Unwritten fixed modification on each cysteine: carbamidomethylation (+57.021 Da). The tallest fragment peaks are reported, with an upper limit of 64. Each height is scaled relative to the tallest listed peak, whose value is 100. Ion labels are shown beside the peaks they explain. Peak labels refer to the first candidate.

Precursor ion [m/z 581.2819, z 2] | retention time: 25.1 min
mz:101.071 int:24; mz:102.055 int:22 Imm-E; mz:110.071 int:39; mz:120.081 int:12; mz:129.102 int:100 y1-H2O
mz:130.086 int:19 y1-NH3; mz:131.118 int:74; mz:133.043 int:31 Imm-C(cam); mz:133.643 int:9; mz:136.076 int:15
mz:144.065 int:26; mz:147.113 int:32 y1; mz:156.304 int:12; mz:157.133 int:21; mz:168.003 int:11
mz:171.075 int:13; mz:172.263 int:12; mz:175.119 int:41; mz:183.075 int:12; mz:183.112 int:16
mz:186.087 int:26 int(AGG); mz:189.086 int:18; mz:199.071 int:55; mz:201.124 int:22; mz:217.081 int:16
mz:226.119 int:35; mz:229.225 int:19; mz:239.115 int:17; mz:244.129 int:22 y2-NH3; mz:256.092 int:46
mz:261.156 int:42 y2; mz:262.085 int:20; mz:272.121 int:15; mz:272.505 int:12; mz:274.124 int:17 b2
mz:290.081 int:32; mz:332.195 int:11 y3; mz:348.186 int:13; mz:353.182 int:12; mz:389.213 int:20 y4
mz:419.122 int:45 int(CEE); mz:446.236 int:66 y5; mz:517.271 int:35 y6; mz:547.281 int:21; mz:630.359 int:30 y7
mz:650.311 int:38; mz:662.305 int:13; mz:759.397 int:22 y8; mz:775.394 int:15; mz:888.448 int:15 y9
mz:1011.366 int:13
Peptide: ICEELAGGANK
Confidence in the match: 0.99
Modified residues: only the fixed ones; Formula: C47H80N14O18S; Calculated monoisotopic mass: 1160.5496 Da; Precursor mass error: -0.3 ppm; Explained intensity: 42%; Species: Drosophila melanogaster

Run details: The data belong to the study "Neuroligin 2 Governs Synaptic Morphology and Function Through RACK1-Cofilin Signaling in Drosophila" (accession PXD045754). The sample was prepared from Drosophila melanogaster. Sample details: extract: affinity pull-down. Digestion enzyme: trypsin. These are HCD spectra acquired on Q Exactive.